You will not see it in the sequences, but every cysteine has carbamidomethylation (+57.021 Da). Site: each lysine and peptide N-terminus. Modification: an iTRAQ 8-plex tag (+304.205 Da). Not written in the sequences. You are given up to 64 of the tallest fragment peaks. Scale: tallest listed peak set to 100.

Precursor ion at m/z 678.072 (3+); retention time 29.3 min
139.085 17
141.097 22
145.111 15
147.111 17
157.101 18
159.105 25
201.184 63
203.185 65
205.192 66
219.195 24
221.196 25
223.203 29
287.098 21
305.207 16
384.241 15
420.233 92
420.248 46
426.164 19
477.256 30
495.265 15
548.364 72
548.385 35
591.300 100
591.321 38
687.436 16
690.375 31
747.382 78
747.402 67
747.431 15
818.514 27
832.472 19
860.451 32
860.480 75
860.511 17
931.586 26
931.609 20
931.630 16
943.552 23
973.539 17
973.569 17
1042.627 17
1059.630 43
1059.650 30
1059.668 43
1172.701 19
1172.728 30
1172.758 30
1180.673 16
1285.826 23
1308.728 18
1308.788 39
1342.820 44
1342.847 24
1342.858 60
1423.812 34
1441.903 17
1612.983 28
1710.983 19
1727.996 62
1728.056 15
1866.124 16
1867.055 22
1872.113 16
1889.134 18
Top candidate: DGNVGLIQLNRPK
Match probability: 99%
Other candidates: none in contention
Mods: only the fixed ones
Theoretical neutral mass: 2031.2050 Da
Source protein: Enoyl-CoA hydratase, mitochondrial (A0ABI7X9J1)
Location: 268-280
Species: Felis catus
Ion assignments: b1 (420.233), b2 (477.256), y2 (548.364), b3 (591.300), y3-NH3 (687.436), b4 (690.375), b5 (747.402), y4 (818.514), b6 (860.480), y5 (931.609), b7 (973.569), y6-NH3 (1042.627), y6 (1059.650), y7 (1172.728), y8 (1285.826), y9 (1342.847), y10 (1441.903), y12 (1612.983)

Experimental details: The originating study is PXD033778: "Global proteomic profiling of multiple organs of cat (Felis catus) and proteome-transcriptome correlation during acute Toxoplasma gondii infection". The sample material stems from Felis catus. Recorded for this sample: time: 7 days post-infection. Peptides were generated by digestion with trypsin. Acquisition instrument: TripleTOF 5600.